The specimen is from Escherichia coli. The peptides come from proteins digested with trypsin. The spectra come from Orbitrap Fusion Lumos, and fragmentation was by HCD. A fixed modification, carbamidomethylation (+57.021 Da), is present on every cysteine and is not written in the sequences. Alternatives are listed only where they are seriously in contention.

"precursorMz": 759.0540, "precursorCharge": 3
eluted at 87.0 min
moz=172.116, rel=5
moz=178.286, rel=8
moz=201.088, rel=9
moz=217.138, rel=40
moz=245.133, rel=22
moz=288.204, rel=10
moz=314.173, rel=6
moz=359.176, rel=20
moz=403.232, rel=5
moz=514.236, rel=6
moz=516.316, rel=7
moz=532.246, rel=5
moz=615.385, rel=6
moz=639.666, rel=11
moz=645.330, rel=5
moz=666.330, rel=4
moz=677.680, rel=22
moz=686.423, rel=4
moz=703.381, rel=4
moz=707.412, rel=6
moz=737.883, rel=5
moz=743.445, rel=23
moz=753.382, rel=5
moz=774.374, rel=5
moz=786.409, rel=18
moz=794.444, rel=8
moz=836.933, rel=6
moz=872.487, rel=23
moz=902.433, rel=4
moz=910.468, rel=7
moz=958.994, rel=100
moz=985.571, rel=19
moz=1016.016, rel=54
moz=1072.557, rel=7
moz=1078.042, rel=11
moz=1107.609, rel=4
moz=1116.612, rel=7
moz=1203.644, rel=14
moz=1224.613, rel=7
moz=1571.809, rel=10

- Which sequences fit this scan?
  MLNPFTPHICFTLWQELK
P(correct): 99%

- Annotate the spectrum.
  217.138 -> a2 | 245.133 -> b2 | 359.176 -> b3 | 639.666 -> y15+++ | 677.680 -> y16+++ | 703.381 -> y5 | 737.883 -> y11++ | 753.382 -> parent-NH3+++ | 786.409 -> y12++ | 836.933 -> y13++ | 910.468 -> y14++ | 958.994 -> y15++ | 1016.016 -> y16++ | 1072.557 -> y17++ | 1224.613 -> y9 | 1571.809 -> y12